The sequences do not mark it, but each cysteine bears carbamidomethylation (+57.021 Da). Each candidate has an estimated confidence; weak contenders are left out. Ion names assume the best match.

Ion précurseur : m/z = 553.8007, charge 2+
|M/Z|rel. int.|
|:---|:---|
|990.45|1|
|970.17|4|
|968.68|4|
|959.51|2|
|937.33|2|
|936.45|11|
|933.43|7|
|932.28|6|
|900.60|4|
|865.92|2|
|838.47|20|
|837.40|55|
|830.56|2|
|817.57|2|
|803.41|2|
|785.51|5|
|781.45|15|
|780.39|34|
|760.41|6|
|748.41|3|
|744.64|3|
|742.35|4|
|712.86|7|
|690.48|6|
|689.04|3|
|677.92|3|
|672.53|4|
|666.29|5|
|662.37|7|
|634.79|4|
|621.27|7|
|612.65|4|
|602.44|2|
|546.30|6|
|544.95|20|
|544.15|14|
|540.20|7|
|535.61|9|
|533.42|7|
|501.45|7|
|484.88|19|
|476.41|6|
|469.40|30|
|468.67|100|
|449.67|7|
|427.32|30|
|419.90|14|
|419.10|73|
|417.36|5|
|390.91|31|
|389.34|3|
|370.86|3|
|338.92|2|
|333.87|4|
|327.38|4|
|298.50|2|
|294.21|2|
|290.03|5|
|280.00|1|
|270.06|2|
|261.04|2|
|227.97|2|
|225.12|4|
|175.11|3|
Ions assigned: y(1) (175.11); b(3) (270.06); y(2) (290.03); y(6)^2 (390.91); y(7)^2 (419.10); y(3) (427.32); y(8)^2 (468.67); y(4) (540.20); precursor-18^2 (544.95); b(7)-18 (662.37); y(5)-17 (666.29); y(6) (780.39); y(6) iso1 (781.45); y(7) (837.40); y(7) iso1 (838.47); y(8) (936.45); y(8) iso1 (937.33)
Best match: GLVGPE[Methyl]LHDR, high
Modified residues: methylation on E6 | Calculated monoisotopic mass: 1105.5880 Da | Mass error: -1.0 ppm | Protein: Plectin (PLEC, Q15149) | Location: 3888-3897 | Taxon: Homo sapiens | Residues the ladder does not order: G1-L2, P5-E6

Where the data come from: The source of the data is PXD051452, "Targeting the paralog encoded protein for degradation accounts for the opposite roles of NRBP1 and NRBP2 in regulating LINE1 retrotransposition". The sample originates from Homo sapiens. The study asks how the paralogous pseudokinases NRBP1 and NRBP2 regulate LINE1 retrotransposition. Endogenous NRBP1/2 was immunoprecipitated from MCF-7 cells with an antibody recognising both proteins and compared with a normal rabbit IgG control, in three replicates, to define the interactome. Sample conditions: strain: MCF-7; material: cells; extract: immunoprecipitate, in-gel trypsin digest. The protease here was trypsin. Expect fragment mass errors of up to 0.5 m/z.